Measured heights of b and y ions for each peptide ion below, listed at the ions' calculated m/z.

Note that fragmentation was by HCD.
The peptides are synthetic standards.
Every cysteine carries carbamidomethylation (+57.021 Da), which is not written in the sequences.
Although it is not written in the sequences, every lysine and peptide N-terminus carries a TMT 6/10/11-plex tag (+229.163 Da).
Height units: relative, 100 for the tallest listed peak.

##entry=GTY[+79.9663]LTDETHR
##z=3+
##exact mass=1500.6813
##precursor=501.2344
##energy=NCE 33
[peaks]
156.593 / 4 = y2(2+)
175.119 / 22 = y1
207.116 / 7 = y3(2+)
271.638 / 6 = y4(2+)
287.192 / 3 = b1
312.178 / 13 = y2
329.151 / 16 = y5(2+)
379.675 / 17 = y6(2+)
388.239 / 23 = b2
413.226 / 34 = y3
436.217 / 3 = y7(2+)
542.268 / 38 = y4
631.269 / 100 = b3
657.295 / 66 = y5
664.292 / 2 = b9(2+)
744.353 / 42 = b4
758.343 / 38 = y6
845.401 / 5 = b5
871.427 / 2 = y7
960.428 / 10 = b6
1089.470 / 2 = b7
$$$$

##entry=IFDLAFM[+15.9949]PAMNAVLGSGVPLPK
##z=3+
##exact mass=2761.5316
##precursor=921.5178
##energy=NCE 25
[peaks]
342.236 / 4 = y4(2+)
376.276 / 4 = y1
473.328 / 30 = y2
605.350 / 2 = b3
683.465 / 100 = y4
718.434 / 2 = b4
782.534 / 6 = y5
789.471 / 6 = b5
839.555 / 8 = y6
926.587 / 7 = y7
936.539 / 7 = b6
983.609 / 15 = y8
1083.575 / 29 = b7
1096.693 / 7 = y9
1195.761 / 3 = y10
1251.665 / 5 = b9
1382.705 / 4 = b10
1666.853 / 3 = b13
$$$$

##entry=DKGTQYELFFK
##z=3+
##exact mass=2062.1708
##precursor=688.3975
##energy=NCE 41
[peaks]
345.197 / 25 = b1
351.731 / 5 = b2(2+)
376.276 / 58 = y1
380.242 / 6 = b3(2+)
430.766 / 21 = b4(2+)
494.795 / 71 = b5(2+)
523.344 / 65 = y2
576.327 / 42 = b6(2+)
640.848 / 100 = b7(2+)
670.413 / 51 = y3
697.390 / 23 = b8(2+)
702.455 / 4 = b2
759.477 / 4 = b3
770.924 / 5 = b9(2+)
783.497 / 27 = y4
859.998 / 5 = y10(2+)
860.524 / 8 = b4
912.539 / 11 = y5
988.583 / 10 = b5
1075.603 / 8 = y6
1151.646 / 5 = b6
1203.661 / 2 = y7
1280.689 / 10 = b7
1361.730 / 2 = y9
1393.773 / 3 = b8
$$$$

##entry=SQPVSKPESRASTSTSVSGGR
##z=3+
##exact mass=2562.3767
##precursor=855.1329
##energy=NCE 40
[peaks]
175.119 / 53 = y1
289.162 / 10 = y3
317.202 / 83 = b1
376.194 / 10 = y4
445.261 / 100 = b2
543.340 / 27 = b6(2+)
562.294 / 7 = y6
626.816 / 90 = y13(2+)
641.382 / 23 = b4
656.387 / 7 = b8(2+)
663.342 / 13 = y7
728.414 / 17 = b5
739.863 / 17 = y15(2+)
750.374 / 10 = y8
851.422 / 17 = y9
938.454 / 17 = y10
962.008 / 17 = y17(2+)
1009.491 / 37 = y11
1045.068 / 13 = b16(2+)
1060.069 / 83 = y19(2+)
1124.098 / 17 = y20(2+)
1166.629 / 10 = b19(2+)
1195.140 / 60 = b20(2+)
$$$$

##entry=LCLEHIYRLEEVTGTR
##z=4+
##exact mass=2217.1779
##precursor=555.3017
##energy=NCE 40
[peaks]
175.119 / 42 = y1
217.622 / 1 = y4(2+)
276.167 / 4 = y2
333.188 / 16 = y3
343.254 / 46 = b1
434.236 / 40 = y4
438.911 / 2 = b8(3+)
441.739 / 34 = b5(2+)
491.932 / 14 = y12(3+)
498.281 / 7 = b6(2+)
503.285 / 100 = b2
519.620 / 3 = b10(3+)
530.791 / 7 = y9(2+)
533.304 / 23 = y5
562.634 / 3 = b11(3+)
579.813 / 3 = b7(2+)
612.323 / 69 = y10(2+)
616.369 / 47 = b3
657.863 / 2 = b8(2+)
662.347 / 20 = y6
668.865 / 81 = y11(2+)
737.394 / 55 = y12(2+)
745.412 / 80 = b4
778.926 / 9 = b10(2+)
791.389 / 13 = y7
801.915 / 13 = y13(2+)
843.448 / 17 = b11(2+)
858.457 / 6 = y14(2+)
882.471 / 12 = b5
904.473 / 20 = y8
938.473 / 5 = y15(2+)
995.555 / 3 = b6
$$$$

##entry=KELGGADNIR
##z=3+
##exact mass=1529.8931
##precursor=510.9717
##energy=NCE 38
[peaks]
175.119 / 67 = y1
288.203 / 9 = y2
294.218 / 9 = b1(2+)
358.739 / 44 = b2(2+)
402.246 / 59 = y3
415.281 / 13 = b3(2+)
443.792 / 10 = b4(2+)
472.302 / 19 = b5(2+)
507.821 / 18 = b6(2+)
517.273 / 2 = y4
565.335 / 100 = b7(2+)
587.428 / 1 = b1
588.310 / 2 = y5
622.356 / 62 = b8(2+)
645.331 / 4 = y6
678.898 / 14 = b9(2+)
702.353 / 17 = y7
716.471 / 2 = b2
815.437 / 12 = y8
944.480 / 8 = y9
1129.662 / 1 = b7
1243.705 / 1 = b8
$$$$

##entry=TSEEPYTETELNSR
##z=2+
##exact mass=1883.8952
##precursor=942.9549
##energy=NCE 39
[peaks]
175.119 / 30 = y1
262.151 / 12 = y2
331.218 / 39 = b1
376.194 / 10 = y3
418.250 / 26 = b2
489.278 / 44 = y4
547.292 / 68 = b3
618.321 / 6 = y5
676.335 / 100 = b4
719.368 / 31 = y6
773.388 / 11 = b5
848.411 / 8 = y7
936.451 / 26 = b6
949.458 / 11 = y8
1037.499 / 12 = b7
1112.522 / 8 = y9
1166.542 / 14 = b8
1209.575 / 90 = y10
1267.589 / 6 = b9
1338.617 / 17 = y11
1396.632 / 11 = b10
1467.660 / 7 = y12
1554.692 / 12 = y13
$$$$

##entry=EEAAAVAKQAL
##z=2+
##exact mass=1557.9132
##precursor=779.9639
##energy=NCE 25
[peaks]
359.213 / 29 = b1
488.255 / 39 = b2
559.292 / 17 = b3
614.869 / 54 = b8(2+)
630.330 / 28 = b4
678.898 / 82 = b9(2+)
688.456 / 15 = y4
701.367 / 40 = b5
714.417 / 100 = b10(2+)
759.493 / 45 = y5
800.435 / 37 = b6
858.561 / 24 = y6
871.472 / 19 = b7
929.598 / 17 = y7
1000.635 / 17 = y8
1071.672 / 22 = y9
1200.715 / 11 = y10
$$$$

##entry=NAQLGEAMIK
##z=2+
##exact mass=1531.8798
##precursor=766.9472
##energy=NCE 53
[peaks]
344.213 / 100 = b1
376.276 / 23 = y1
415.250 / 54 = b2
489.360 / 6 = y2
543.309 / 44 = b3
620.400 / 3 = y3
656.393 / 8 = b4
713.414 / 12 = b5
842.457 / 10 = b6
913.494 / 2 = b7
$$$$

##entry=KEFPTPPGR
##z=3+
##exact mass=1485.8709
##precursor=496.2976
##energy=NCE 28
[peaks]
175.119 / 20 = y1
213.627 / 4 = y4(2+)
294.218 / 13 = b1(2+)
312.677 / 6 = y6(2+)
329.193 / 3 = y3
358.739 / 66 = b2(2+)
426.246 / 18 = y4
432.273 / 100 = b3(2+)
480.800 / 9 = b4(2+)
527.294 / 5 = y5
531.323 / 57 = b5(2+)
579.850 / 1 = b6(2+)
624.346 / 32 = y6
656.887 / 16 = b8(2+)
771.415 / 9 = y7
863.539 / 2 = b3
900.457 / 2 = y8
$$$$